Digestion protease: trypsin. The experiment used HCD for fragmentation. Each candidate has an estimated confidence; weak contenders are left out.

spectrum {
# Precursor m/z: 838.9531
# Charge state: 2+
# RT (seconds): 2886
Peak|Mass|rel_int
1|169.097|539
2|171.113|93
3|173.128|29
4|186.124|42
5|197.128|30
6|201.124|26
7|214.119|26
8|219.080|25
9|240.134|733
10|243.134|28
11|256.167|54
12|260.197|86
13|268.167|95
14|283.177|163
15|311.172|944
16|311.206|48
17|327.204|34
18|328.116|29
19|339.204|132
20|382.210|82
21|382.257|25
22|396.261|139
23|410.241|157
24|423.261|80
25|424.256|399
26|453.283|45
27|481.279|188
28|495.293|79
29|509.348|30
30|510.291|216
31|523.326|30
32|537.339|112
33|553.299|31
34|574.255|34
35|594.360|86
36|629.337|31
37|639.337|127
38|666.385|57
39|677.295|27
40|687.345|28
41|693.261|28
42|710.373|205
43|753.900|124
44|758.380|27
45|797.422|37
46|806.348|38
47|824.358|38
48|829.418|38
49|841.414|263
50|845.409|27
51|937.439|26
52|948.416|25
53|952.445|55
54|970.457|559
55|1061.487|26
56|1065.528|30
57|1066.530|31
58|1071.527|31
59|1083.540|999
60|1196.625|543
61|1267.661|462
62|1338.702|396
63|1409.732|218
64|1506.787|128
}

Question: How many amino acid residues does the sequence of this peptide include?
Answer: 16 residues in total.

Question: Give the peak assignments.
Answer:
y2 260.197
y3 423.261
y4 510.291
y5 639.337
y6 710.373
y7 841.414
y8 970.457
y9 1083.540
y10 1196.625
y11 1267.661
y12 1338.702
y13 1409.732
y14 1506.787
y14(2+) 753.900
b2 171.113
b3 268.167
b4 339.204
b5 410.241
b6 481.279
b7 594.360
y8-H2O 952.445
y9-H2O 1065.528
a4 311.206
a6 453.283
int. AP 169.097
int. AAA 214.119
int. APA 240.134
int. IE 243.134
int. AAI 256.167
int. APAA 311.172
int. AAAI 327.204
int. PAAAI 424.256
int. PAAAII 537.339
y9-H2O iso1 1066.530

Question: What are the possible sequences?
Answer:
1) VAPAAAIIEMAESYLK (prob. 0.99)

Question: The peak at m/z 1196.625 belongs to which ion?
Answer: You are looking at y10 at m/z 1196.625, which corresponds to the last 10 residues (IIEMAESYLK), charge 1+.

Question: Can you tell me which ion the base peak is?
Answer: Ion y9 is the peak at m/z 1083.540: the last 9 residues (IEMAESYLK), charge 1+.

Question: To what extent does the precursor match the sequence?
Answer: +3.7 ppm, based on a calculated m/z of 838.9500.

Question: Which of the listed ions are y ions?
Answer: y2, y3, y4, y5, y6, y7, y8, y9, y10, y11, y12, y13 and y14.